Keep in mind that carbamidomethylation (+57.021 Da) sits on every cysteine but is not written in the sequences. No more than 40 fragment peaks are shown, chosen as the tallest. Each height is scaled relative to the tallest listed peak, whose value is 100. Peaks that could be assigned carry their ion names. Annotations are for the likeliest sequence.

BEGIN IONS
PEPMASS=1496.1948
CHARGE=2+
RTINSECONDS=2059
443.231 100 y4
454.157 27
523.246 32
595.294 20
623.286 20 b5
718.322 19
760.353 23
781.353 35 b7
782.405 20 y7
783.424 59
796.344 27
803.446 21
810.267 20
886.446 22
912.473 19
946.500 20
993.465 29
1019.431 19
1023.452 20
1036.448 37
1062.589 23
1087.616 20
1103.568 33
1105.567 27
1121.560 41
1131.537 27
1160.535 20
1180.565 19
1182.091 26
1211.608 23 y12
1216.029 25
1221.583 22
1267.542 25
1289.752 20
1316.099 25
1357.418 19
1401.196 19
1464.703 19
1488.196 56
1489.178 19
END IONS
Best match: LM(ox)AQYGTPNNIDIWM(ox)GGVSEPLEPNGR, probability 60%

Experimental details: The sample derives from Mus musculus. Conditions of this sample: material: spleen macrophages; health: beta-thalassemia; genotype: Hbbth3/+ (heterozygous beta1/beta2 globin deletion). Proteolysis: trypsin. Spectra were acquired on timsTOF Pro 2.